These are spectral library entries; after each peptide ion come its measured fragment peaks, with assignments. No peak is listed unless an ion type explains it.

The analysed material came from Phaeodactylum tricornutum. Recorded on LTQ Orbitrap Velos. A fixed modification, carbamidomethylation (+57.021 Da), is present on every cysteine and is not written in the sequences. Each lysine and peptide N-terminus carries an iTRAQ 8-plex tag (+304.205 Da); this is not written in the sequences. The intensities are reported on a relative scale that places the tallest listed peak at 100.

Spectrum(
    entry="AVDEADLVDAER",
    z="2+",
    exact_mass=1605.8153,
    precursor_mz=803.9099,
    peaks={175.12: (47.7, "y1"), 375.20: (91.9, "y3"), 376.25: (73.6, "b1"), 475.31: (54.2, "b2"), 590.34: (79.1, "b3"), 702.38: (100.0, "y6"), 719.38: (23.8, "b4"), 794.90: (38.9, "p-H2O(2+)"), 888.45: (30.3, "y8"), 905.45: (80.0, "b6"), 1017.48: (53.2, "y9"), 1132.51: (97.6, "y10"), 1231.58: (89.5, "y11"), 1232.63: (83.0, "b9"), 1432.70: (27.7, "b11")}
)
Certainty: secure, 99%

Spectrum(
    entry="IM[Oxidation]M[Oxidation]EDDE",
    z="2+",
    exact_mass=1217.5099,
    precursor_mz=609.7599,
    peaks={148.06: (55.6, "y1"), 245.08: (24.0, "y2-H2O"), 263.09: (42.7, "y2"), 418.29: (100.0, "b1"), 565.33: (91.5, "b2"), 712.36: (28.1, "b3"), 801.23: (30.2, "y6"), 841.40: (29.0, "b4"), 892.43: (32.9, "b5-CH4SO"), 956.43: (59.6, "b5"), 1007.46: (20.4, "b6-CH4SO"), 1071.46: (61.3, "b6")}
)
Certainty: secure, 99%

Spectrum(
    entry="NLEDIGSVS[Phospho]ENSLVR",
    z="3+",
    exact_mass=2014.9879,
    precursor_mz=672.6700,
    peaks={102.05: (6.4, "immonium E"), 175.12: (14.5, "y1"), 201.12: (8.3, "internal SL"), 245.08: (5.4, "internal ED"), 274.19: (5.6, "y2"), 387.27: (3.9, "y3"), 419.25: (23.1, "b1"), 443.24: (6.9, "y8-H3PO4(2+)"), 474.30: (10.4, "y4"), 486.76: (7.7, "y9-H3PO4(2+)"), 504.34: (5.2, "a2"), 532.34: (22.3, "b2"), 588.35: (17.7, "y5"), 661.38: (14.5, "b3"), 717.39: (9.3, "y6"), 776.41: (100.0, "b4"), 786.41: (35.1, "y7-H3PO4"), 884.39: (11.6, "y7"), 885.48: (17.8, "y8-H3PO4"), 889.49: (13.5, "b5"), 946.51: (13.9, "b6"), 972.51: (18.0, "y9-H3PO4"), 1015.53: (12.1, "b7-H2O"), 1029.53: (47.0, "y10-H3PO4"), 1033.54: (10.9, "b7"), 1127.51: (5.4, "y10"), 1257.65: (4.0, "y12-H3PO4")}
)
Certainty: secure, 99%